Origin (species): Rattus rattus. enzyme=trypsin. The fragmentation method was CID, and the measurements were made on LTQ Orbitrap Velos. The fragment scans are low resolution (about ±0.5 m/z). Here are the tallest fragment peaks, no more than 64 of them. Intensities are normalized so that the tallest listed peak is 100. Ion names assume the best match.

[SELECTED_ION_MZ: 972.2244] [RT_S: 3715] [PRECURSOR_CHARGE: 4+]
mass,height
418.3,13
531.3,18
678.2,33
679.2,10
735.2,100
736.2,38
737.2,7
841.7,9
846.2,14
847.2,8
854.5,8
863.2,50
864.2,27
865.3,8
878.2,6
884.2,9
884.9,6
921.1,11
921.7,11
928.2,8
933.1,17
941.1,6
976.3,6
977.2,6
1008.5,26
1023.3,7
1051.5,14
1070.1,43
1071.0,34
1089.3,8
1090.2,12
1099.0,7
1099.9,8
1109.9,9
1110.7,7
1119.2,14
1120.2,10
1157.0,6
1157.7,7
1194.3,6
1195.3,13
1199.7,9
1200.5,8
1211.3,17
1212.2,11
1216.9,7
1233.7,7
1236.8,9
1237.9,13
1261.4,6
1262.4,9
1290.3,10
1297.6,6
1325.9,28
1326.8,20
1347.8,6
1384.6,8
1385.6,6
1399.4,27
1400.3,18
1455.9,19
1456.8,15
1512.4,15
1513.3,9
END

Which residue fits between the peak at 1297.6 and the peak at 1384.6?
The distance between the peaks is 87.0, which fits the residue mass of serine (S), 87.0.

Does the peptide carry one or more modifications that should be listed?
Yes. Present: acetylation on the N-terminus, oxidation on M1, oxidation on M20 and an iTRAQ 8-plex tag on K21.

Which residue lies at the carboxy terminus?
That is arginine (R).

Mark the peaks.
y3 +QDR 418.3 | y4 +I 531.3 | y5 +F 678.2 | y6 +G 735.2 | y7 +Q 863.2 | y8 +L 976.3 | y10 +FL 1236.8 | b9 928.2 | b14 1297.6 | b15 +S 1384.6 | b19^2 921.7 | b21^2 +M[Oxidation]K[iTRAQ8plex] 1211.3 | b22^2 +T 1261.4 | b23^2 +G 1290.3 | b24^2 +A 1325.9 | b24^3 884.2 | b25^2 +F 1399.4 | b25^3 933.1 | b26^2 +L 1455.9 | b27^2 +L 1512.4 | b27^3 1008.5 | b29^3 +QG 1070.1 | b30^3 +F 1119.2 | b31^3 +I 1157.0 | b33^3 +QD 1237.9 | y28^3 or y9 1089.3 | b32^3 or y18-17^2 1199.7 | y5 M+1 679.2 | y6 M+1 736.2 | y7 M+1 864.2 | b15 M+1 1385.6

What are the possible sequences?
1) [Acetyl]-M[Oxidation]DGSGDHLGGGGPTSSEQIM[Oxidation]K[iTRAQ8plex]TGAFLLQGFIQDR, almost certain, 98%

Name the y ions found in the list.
y3, y4, y5, y6, y7, y8 and y10.

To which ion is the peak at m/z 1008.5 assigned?
What appears at m/z 1008.5 is b27^3, namely the first 27 residues (MDGSGDHLGGGGPTSSEQIMKTGAFLL), charge 3+.

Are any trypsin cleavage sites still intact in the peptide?
1 missed, following K21.